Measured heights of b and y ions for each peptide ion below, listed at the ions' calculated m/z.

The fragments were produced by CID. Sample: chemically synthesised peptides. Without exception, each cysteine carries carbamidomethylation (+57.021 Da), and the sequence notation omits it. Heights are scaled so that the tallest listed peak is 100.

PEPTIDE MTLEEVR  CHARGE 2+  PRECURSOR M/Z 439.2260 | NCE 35
175.119,4% (y1)
233.095,33% (b2)
274.187,11% (y2)
323.182,10% (y5++)
346.180,2% (b3)
373.706,3% (y6++)
403.230,11% (y3)
475.222,5% (b4)
532.273,31% (y4)
604.265,4% (b5)
645.357,100% (y5)
703.333,3% (b6)
746.404,31% (y6)

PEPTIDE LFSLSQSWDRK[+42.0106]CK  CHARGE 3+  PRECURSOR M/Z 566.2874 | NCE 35
261.160,10% (b2)
348.192,1% (b3)
575.277,1% (y8++)
618.793,9% (y9++)
675.335,4% (y10++)
676.366,2% (b6)
718.851,100% (y11++)
792.385,7% (y12++)

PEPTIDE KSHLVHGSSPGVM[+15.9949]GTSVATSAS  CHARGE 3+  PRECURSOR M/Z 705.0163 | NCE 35
365.167,6% (y4)
436.204,6% (y5)
467.249,17% (b9++)
593.820,39% (b12++)
622.304,6% (y7)
667.338,44% (b13++)
695.848,22% (b14++)
746.372,17% (b15++)
780.373,11% (y9)
789.888,11% (b16++)
839.422,56% (b17++)
874.941,100% (b18++)
925.465,67% (b19++)
927.409,11% (y10)
933.490,11% (b9)
968.981,61% (b20++)
992.973,11% (y21++)
1004.499,56% (b21++)
1180.551,6% (y13)

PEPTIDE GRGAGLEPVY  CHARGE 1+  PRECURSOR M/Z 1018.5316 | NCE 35
378.202,6% (y3)
399.210,3% (b5)
507.245,1% (y4)
512.294,10% (b6)
641.337,100% (b7)
738.389,1% (b8)
805.409,2% (y8)
837.458,16% (b9)
961.510,2% (y9)

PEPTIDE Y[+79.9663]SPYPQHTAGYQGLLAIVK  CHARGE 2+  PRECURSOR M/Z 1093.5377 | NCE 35
359.265,3% (y3)
428.122,3% (b3)
430.302,9% (y4)
531.321,2% (y10++)
543.386,6% (y5)
563.224,8% (b9++)
591.185,5% (b4)
656.471,3% (y6)
685.893,14% (y13++)
713.492,8% (y7)
737.295,2% (b12++)
749.922,6% (y14++)
765.806,2% (b13++)
798.449,100% (y15++)
816.296,4% (b6)
822.348,5% (b14++)
841.551,5% (y8)
878.890,13% (b15++)
879.981,6% (y16++)
914.409,22% (b16++)
928.507,62% (y17++)
953.355,11% (b7)
970.951,9% (b17++)
972.023,12% (y18++)
1004.614,6% (y9)
1020.485,13% (b18++)
1054.403,14% (b8)
1061.635,38% (y10)
1125.440,9% (b9)
1132.672,18% (y11)
1182.462,4% (b10)
1233.720,18% (y12)
1345.525,6% (b11)
1370.779,21% (y13)
1473.583,10% (b12)
1498.838,2% (y14)
1530.605,2% (b13)
1595.890,36% (y15)
1643.689,7% (b14)
1756.773,7% (b15)
1758.954,5% (y16)
1827.810,5% (b16)
1940.894,5% (b17)
1943.039,1% (y18)

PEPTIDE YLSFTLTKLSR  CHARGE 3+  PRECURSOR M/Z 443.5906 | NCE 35
277.155,12% (b2)
409.758,2% (y7++)
483.293,4% (y8++)
526.809,100% (y9++)
583.351,5% (y10++)